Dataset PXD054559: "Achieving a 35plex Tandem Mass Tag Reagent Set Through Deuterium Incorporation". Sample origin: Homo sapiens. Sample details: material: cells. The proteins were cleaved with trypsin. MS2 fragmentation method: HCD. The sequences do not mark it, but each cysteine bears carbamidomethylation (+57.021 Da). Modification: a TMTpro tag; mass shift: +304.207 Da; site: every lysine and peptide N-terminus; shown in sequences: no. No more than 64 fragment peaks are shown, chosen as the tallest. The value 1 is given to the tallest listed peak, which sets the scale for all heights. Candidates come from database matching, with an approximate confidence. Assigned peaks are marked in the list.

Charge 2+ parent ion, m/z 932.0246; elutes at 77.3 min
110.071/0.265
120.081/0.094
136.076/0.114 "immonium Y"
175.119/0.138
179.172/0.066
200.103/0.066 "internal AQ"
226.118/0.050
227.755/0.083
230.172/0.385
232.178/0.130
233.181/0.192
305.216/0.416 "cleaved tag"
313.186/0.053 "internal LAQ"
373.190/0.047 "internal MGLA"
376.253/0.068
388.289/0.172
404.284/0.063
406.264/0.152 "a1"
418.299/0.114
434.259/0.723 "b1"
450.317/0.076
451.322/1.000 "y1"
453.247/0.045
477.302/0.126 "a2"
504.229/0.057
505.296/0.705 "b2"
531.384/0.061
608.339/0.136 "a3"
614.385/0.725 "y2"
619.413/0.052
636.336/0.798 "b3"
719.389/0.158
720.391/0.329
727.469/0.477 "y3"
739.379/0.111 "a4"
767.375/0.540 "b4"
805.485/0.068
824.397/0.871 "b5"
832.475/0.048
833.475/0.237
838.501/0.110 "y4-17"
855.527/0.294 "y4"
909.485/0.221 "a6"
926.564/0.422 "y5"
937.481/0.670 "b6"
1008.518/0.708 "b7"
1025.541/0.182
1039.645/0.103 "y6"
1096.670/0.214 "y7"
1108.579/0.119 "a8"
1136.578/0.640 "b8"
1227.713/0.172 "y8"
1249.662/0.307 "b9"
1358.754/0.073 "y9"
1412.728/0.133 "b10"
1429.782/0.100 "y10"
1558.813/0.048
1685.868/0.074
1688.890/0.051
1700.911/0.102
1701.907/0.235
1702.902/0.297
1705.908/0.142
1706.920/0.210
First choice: EAMMGLAQLYK, probability 60%; alternatively EAMMGLAQIYK, probability 35%
The I/L forms fit the peaks equally well.
Precursor neutral mass: 1862.035 Da